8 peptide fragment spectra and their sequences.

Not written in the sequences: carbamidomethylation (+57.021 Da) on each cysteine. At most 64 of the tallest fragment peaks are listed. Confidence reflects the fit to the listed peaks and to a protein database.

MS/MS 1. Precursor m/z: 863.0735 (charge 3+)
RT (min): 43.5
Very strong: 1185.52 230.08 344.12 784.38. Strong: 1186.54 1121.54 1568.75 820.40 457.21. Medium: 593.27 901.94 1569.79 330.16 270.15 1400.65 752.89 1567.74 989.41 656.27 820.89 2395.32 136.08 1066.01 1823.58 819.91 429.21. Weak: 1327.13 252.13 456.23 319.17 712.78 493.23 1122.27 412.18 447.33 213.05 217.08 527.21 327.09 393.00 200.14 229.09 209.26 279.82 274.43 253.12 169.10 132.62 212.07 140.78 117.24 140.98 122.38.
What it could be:
- NDNISEIYAPATLPVM[+15.9949]QEEHGSR | 0.90
Chemical formula: C109H171N31O40S
Taxon: Homo sapiens
Measured neutral mass: 2586.199 Da
Peak identities: {"136.08": "imm. Y", "169.10": "int(AP)", "212.07": "b2-18", "213.05": "b2-17", "217.08": "int(SE)", "230.08": "b2", "252.13": "int(PAT-18)", "270.15": "int(PAT)", "319.17": "y3", "327.09": "b3-17", "330.16": "int(ISE)", "344.12": "b3", "429.21": "a4", "456.23": "y4", "457.21": "b4", "493.23": "int(SEIY)", "527.21": "b5-17", "593.27": "y10^2", "784.38": "y14^2", "819.91": "y15^2", "989.41": "y8", "1066.01": "y19^2", "1185.52": "y10", "1567.74": "y14"}

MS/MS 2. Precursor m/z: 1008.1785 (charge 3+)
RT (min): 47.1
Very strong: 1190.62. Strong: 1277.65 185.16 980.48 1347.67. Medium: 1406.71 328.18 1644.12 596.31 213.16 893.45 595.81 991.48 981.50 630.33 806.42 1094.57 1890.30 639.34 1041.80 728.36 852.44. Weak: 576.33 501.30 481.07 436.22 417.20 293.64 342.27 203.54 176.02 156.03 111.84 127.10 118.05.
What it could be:
- [+42.0106]-IDPVTGKPCAGTTYLESPLSSETTQLSK | 0.90
Chemical formula: C130H212N32O48S
Taxon: Homo sapiens
Measured neutral mass: 3021.514 Da
Peak identities: {"576.33": "y5", "595.81": "y11^2", "630.33": "y12-18^2", "639.34": "y12^2", "806.42": "y7", "893.45": "y8", "980.48": "y9", "1190.62": "y11", "1277.65": "y12"}

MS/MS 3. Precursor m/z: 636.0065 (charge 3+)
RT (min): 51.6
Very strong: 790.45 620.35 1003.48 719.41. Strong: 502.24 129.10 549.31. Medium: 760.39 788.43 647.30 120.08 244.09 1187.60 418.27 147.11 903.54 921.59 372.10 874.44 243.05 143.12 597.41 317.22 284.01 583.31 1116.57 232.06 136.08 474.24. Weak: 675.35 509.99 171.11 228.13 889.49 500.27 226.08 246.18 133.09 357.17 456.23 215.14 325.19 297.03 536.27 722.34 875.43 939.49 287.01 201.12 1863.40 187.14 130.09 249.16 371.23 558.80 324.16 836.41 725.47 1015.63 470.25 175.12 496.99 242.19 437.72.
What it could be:
- KLEEM[+15.9949]INELAVAMTAVK | 0.99
Chemical formula: C82H144N20O27S2
Taxon: Homo sapiens
Measured neutral mass: 1904.998 Da
Peak identities: {"129.10": "y1-18", "130.09": "y1-17", "143.12": "int(AV-28)", "147.11": "y1", "171.11": "int(AV)", "201.12": "y4-17^2", "226.08": "int(NE-18)", "228.13": "int(IN)", "242.19": "b2", "244.09": "int(NE)", "246.18": "y2", "317.22": "y3", "324.16": "b5^2", "371.23": "b3", "418.27": "y4", "437.72": "b7^2", "500.27": "b4", "502.24": "b8^2", "549.31": "y5", "583.31": "b5-64", "620.35": "y6", "647.30": "b5", "719.41": "y7", "760.39": "b6", "790.45": "y8", "874.44": "b7", "903.54": "y9", "1003.48": "b8", "1116.57": "b9", "1187.60": "b10"}

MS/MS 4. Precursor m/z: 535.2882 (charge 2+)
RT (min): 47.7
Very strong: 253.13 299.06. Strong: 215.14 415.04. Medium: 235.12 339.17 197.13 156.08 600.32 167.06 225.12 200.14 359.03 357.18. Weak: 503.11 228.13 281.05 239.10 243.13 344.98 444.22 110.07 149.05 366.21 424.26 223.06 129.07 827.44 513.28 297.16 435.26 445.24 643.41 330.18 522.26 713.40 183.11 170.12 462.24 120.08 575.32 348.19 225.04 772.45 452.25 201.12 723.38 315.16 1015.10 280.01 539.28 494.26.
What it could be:
- EINISFIPH | 0.99
Chemical formula: C50H76N12O14
Taxon: Homo sapiens
Measured neutral mass: 1068.562 Da
Peak identities: {"110.07": "imm. H", "120.08": "imm. F", "156.08": "y1", "183.11": "int(IS-18)", "200.14": "int(IN-28)", "201.12": "int(IS)", "215.14": "a2", "225.12": "b2-18", "228.13": "int(IN)", "235.12": "y2-18", "243.13": "b2", "253.13": "y2", "297.16": "int(NIS-18)", "315.16": "int(NIS)", "330.18": "int(ISF-18)", "339.17": "b3-18", "348.19": "int(ISF)", "357.18": "b3", "366.21": "y3", "452.25": "b4-18", "462.24": "int(NISF)", "513.28": "y4", "539.28": "b5-18", "600.32": "y5", "713.40": "y6", "827.44": "y7"}

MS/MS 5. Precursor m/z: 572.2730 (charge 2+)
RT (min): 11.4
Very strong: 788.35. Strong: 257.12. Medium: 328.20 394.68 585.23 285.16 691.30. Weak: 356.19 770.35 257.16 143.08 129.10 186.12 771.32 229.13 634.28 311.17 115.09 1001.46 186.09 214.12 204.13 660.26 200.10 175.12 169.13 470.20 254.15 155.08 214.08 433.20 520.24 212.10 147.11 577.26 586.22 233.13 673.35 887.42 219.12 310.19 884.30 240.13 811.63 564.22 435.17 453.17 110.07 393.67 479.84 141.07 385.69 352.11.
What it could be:
- AAGGVPGGGSNN[+0.9840]GK | 0.90
- AAGGVPGGGSN[+0.9840]NGK | 0.05
The doubt is over which residue is modified.
Chemical formula: C45H74N16O19
Taxon: Homo sapiens
Measured neutral mass: 1142.531 Da
Peak identities for the leading candidate: {"115.09": "a2", "129.10": "y1-18", "143.08": "b2", "147.11": "y1", "155.08": "int(PG)", "186.09": "int(AGG)", "186.12": "y2-18", "200.10": "b3", "204.13": "y2", "212.10": "int(PGG)", "214.12": "int(GGV)", "229.13": "a4", "254.15": "int(GVP)", "257.12": "b4", "285.16": "int(AGGV)", "311.17": "int(GGVP)", "328.20": "a5", "356.19": "b5", "394.68": "y9^2", "433.20": "y4", "470.20": "int(PGGGSN)", "520.24": "y5", "577.26": "y6", "634.28": "y7", "691.30": "y8", "770.35": "y9-18", "771.32": "y9-17", "788.35": "y9", "887.42": "y10", "1001.46": "y12"}

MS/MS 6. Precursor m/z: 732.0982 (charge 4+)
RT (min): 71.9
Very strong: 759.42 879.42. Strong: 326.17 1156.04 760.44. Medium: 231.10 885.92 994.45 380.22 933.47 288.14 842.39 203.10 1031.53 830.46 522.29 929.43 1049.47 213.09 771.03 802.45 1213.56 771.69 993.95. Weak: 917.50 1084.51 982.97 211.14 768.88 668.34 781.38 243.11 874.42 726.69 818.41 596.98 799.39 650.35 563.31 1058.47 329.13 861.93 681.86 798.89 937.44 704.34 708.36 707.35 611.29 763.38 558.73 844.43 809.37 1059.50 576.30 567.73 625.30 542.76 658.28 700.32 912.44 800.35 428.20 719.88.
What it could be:
- [+43.0058]-M[+15.9949]VPLDPVQESSSFDLHHEATQSHFK | 0.90
Chemical formula: C127H189N35O43S
Taxon: Homo sapiens
Measured neutral mass: 2924.364 Da
Peak identities: {"326.17": "int(PLD)", "522.29": "int(PLDPV)", "542.76": "y9^2", "611.29": "y10^2", "771.03": "y20^3", "798.89": "y13^2", "799.39": "y13^2 13C", "809.37": "y21^3", "818.41": "y7", "842.39": "y14^2", "879.42": "y23^3", "885.92": "y15^2", "912.44": "y24^3", "929.43": "y16^2", "993.95": "y17^2", "994.45": "y17^2 13C", "1049.47": "y18-17^2", "1084.51": "y9", "1156.04": "y20^2", "1213.56": "y21^2"}

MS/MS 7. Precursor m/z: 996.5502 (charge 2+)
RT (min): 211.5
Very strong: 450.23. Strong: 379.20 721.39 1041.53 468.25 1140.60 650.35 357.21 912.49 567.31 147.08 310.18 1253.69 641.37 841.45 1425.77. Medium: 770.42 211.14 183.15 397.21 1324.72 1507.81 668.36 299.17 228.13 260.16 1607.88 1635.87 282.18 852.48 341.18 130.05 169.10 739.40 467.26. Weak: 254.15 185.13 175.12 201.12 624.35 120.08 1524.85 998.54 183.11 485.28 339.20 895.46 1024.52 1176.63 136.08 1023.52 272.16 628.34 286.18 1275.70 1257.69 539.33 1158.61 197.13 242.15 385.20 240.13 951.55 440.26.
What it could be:
- [-17.0265]-QVVSAVTALVEAAERQPLQ | 0.90
Chemical formula: C87H146N24O29
Measured neutral mass: 1991.086 Da
Peak identities: {"130.05": "y1-17", "147.08": "y1", "183.11": "a2", "183.15": "int(PL-28)", "185.13": "int(AL)", "201.12": "int(VT)", "211.14": "int(PL)", "242.15": "y2-18", "254.15": "int(AVT-18)", "260.16": "y2", "272.16": "int(AVT)", "282.18": "a3", "286.18": "int(VVS)", "310.18": "b3", "339.20": "y3-18", "357.21": "y3", "379.20": "b4-18", "397.21": "b4", "450.23": "b5-18", "467.26": "y4-18", "468.25": "b5", "485.28": "y4", "567.31": "b6", "624.35": "y5-17", "641.37": "y5", "650.35": "b7-18", "668.36": "b7", "721.39": "b8-18", "739.40": "b8", "770.42": "y6", "841.45": "y7", "852.48": "b9", "895.46": "y8-17", "912.49": "y8", "951.55": "b10", "1023.52": "y9-18", "1024.52": "y9-18 13C", "1041.53": "y9", "1140.60": "y10", "1253.69": "y11", "1324.72": "y12", "1425.77": "y13", "1507.81": "b15", "1524.85": "y14", "1607.88": "a16", "1635.87": "b16"}

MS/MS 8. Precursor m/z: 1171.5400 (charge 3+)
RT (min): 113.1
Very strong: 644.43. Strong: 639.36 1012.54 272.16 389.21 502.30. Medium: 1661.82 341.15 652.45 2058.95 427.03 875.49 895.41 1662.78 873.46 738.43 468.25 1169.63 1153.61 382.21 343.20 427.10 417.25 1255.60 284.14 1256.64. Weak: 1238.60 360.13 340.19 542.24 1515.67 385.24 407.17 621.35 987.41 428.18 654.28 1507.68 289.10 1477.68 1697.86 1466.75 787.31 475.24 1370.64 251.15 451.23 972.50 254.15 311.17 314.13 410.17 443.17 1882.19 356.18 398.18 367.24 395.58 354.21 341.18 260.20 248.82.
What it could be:
- TVAAGCPDQSPELQPWNPGHDQDHHVHIGQGK | 0.90
Chemical formula: C150H222N48O49S
Taxon: Homo sapiens
Measured neutral mass: 3511.598 Da
Peak identities: {"251.15": "int(HI)", "254.15": "b3-18", "272.16": "b3", "284.14": "int(PW)", "289.10": "int(AGC)", "314.13": "int(SPE)", "340.19": "int(PEL)", "341.15": "int(PDQ)", "343.20": "b4", "360.13": "int(AAGC)", "382.21": "b5-18", "389.21": "y4", "398.18": "int(PWN)", "407.17": "int(PGHD)", "428.18": "int(PDQS)", "468.25": "int(PELQ)", "502.30": "y5", "542.24": "b6-18", "639.36": "y6", "738.43": "y7", "875.49": "y8", "987.41": "b10", "1012.54": "y9", "1238.60": "y11-17", "1370.64": "y12", "1661.82": "y15", "2058.95": "y18"}

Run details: This one is from Homo sapiens. Spectra were acquired by HCD fragmentation.